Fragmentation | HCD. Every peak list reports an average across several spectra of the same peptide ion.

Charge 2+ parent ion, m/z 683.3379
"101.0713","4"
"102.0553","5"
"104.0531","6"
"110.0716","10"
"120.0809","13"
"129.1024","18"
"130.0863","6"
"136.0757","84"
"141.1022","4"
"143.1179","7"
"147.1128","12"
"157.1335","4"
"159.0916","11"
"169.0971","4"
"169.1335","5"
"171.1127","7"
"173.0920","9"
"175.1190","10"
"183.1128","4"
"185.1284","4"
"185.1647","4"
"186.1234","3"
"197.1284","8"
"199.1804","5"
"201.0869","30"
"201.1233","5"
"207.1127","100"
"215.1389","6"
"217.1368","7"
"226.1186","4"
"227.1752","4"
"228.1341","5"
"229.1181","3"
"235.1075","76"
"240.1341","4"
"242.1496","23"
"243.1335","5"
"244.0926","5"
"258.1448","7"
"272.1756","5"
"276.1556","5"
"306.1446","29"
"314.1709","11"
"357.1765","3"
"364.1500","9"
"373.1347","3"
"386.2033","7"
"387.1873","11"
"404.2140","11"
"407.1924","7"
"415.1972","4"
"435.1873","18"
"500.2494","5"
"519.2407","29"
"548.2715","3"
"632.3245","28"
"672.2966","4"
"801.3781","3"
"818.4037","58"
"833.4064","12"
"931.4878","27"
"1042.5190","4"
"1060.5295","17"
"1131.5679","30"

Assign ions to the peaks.
ion	m/z
Imm-Q	101.0713
Imm-E	102.0553
y1-H2O	129.1024
y1-NH3	130.0863
Imm-Y	136.0757
y1	147.1128
Imm-W	159.0916
int(AE-CO)	173.0920
int(AE)	201.0869
int(LD-CO)	201.1233
a2	207.1127
int(EI-CO)	215.1389
int(LD)	229.1181
b2	235.1075
int(EI)	243.1335
int(DQ)	244.0926
y2-H2O	258.1448
y2	276.1556
b3	306.1446
int(AEI)	314.1709
int(LDQ)	357.1765
int(YAE)	364.1500
int(DQE)	373.1347
y3-H2O	386.2033
y3-NH3	387.1873
y3	404.2140
a4	407.1924
int(WLD)	415.1972
b4	435.1873
int(AEIW)	500.2494
y4	519.2407
b5	548.2715
y5	632.3245
y6-NH3	801.3781
y6	818.4037
y7	931.4878
y8-H2O	1042.5190
y8	1060.5295
y9	1131.5679

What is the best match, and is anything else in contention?
AYAEIWLDQEK
Probability correct: 99%

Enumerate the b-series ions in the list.
b2, b3, b4 and b5.

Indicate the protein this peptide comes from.
Sulfite reductase [NADPH] hemoprotein beta-component (cysI, P17846), residues 187 to 197.

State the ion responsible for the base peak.
m/z 207.1127 is a2: the first 2 residues (AY), charge 1+, minus CO.

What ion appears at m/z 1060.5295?
For m/z 1060.5295, the assignment is y8: the last 8 residues (EIWLDQEK), charge 1+.